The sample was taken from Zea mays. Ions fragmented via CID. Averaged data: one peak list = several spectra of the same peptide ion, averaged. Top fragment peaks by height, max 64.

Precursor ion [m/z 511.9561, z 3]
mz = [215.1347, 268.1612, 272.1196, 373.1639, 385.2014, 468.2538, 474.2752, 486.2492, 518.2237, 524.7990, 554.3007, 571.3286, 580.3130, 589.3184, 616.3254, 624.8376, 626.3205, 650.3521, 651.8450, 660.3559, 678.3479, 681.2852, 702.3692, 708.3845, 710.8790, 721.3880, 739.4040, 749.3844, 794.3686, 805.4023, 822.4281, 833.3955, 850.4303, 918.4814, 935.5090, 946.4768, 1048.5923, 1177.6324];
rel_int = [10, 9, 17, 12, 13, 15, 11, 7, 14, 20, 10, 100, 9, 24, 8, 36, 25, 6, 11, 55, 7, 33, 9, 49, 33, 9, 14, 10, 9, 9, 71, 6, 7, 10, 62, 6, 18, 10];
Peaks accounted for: 215.1347 b2 | 268.1612 b3-H2O | 272.1196 int AAE | 373.1639 int TAAE | 385.2014 int AAEI | 468.2538 y7++ | 474.2752 y3 | 486.2492 b5 | 524.7990 y8++ | 554.3007 y4-NH3 | 571.3286 y4 | 580.3130 y9-H2O++ | 589.3184 y9++ | 616.3254 y10-NH3++ | 624.8376 y10++ | 651.8450 y11-NH3++ | 660.3559 y11++ | 702.3692 y12-NH3++ | 708.3845 y5 | 710.8790 y12++ | 805.4023 y6-NH3 | 822.4281 y6 | 918.4814 y7-NH3 | 935.5090 y7 | 1048.5923 y8 | 1177.6324 y9
Best hit: LTAAEILNHPWIR (99%)
Calculated mass: 1532.8463 Da; Bond coverage: 10 of 12; Residues whose order the peaks leave open: W11-R13